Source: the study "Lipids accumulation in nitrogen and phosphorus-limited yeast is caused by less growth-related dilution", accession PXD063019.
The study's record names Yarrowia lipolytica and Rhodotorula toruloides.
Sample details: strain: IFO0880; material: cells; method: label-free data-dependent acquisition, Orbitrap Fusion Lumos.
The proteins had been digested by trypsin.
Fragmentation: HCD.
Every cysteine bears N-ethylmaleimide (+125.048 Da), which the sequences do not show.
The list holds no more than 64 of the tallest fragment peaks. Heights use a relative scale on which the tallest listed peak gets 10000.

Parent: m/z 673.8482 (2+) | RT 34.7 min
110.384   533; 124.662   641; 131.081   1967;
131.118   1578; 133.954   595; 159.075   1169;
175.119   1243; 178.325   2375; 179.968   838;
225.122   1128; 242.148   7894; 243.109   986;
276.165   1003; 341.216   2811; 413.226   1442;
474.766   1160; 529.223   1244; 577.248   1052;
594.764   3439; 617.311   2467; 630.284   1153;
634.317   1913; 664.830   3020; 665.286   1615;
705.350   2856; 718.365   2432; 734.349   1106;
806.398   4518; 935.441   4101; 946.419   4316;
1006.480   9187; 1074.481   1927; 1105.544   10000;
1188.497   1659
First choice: LQVAETAATEASR [99%]
Calculated mass: 1345.6838 Da
Precursor mass error: -1.4 ppm
Intensity explained: 60%
Bonds covered: 8 of 12
Marked peaks: 131.081 -> internal AS-CO | 159.075 -> internal AS | 175.119 -> y1 | 225.122 -> b2-NH3 | 242.148 -> b2 | 341.216 -> b3 | 617.311 -> y12++ | 634.317 -> y6 | 705.350 -> y7 | 806.398 -> y8 | 935.441 -> y9 | 1006.480 -> y10 | 1105.544 -> y11